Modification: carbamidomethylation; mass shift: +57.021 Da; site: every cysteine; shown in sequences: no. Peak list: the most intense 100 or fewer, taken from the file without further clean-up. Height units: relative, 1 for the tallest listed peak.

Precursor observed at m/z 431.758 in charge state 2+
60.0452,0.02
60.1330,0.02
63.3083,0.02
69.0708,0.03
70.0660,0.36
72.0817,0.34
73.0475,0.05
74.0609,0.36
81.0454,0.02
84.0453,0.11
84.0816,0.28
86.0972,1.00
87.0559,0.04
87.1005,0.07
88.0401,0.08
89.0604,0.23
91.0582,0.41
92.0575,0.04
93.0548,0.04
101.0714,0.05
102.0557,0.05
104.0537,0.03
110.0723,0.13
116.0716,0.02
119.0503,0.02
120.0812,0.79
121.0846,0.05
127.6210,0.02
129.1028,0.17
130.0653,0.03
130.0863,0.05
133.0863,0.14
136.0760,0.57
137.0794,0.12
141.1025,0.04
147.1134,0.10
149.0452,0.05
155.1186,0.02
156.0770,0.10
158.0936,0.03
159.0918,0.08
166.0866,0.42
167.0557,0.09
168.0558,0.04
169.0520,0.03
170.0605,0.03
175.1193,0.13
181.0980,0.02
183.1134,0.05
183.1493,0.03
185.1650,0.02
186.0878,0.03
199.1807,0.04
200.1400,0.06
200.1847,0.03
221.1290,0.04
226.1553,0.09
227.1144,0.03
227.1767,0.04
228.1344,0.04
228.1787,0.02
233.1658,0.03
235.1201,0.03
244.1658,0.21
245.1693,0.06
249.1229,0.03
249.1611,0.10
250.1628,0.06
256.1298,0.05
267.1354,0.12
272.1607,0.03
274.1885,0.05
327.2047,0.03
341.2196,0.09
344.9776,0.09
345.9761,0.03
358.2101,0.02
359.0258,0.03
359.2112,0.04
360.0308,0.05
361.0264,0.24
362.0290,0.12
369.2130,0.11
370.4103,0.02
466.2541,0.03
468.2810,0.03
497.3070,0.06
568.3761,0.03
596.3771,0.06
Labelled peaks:
86.0972  immonium L/I
120.0812  immonium F
166.0866  y1
74.0609  immonium T
70.0660  immonium P
72.0817  immonium V
84.0816  immonium K-17
267.1354  y2
369.2130  PTGL internal
249.1611  b5(2+)
226.1553  b2
87.1005  immonium L/I M+1
497.3070  b5
596.3771  b6
121.0846  immonium F M+1
256.1298  PTG internal
468.2810  PTGLV internal
249.1229  y2-18
327.2047  b3
272.1607  TGL internal
Possible peptides:
1. KPTGLVTF | 25%
Neutral mass: 861.501 Da

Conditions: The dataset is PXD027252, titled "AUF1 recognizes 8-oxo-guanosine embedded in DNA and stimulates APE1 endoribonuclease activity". The sample was prepared from Homo sapiens. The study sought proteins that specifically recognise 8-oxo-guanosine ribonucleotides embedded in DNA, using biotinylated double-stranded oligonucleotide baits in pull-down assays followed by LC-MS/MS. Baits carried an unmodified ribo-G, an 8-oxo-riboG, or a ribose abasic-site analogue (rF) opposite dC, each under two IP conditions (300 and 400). Conditions of this sample: treatment: bait: dsDNA with 8-oxo-riboG. The digesting enzyme was trypsin. Acquired on Q Exactive with HCD.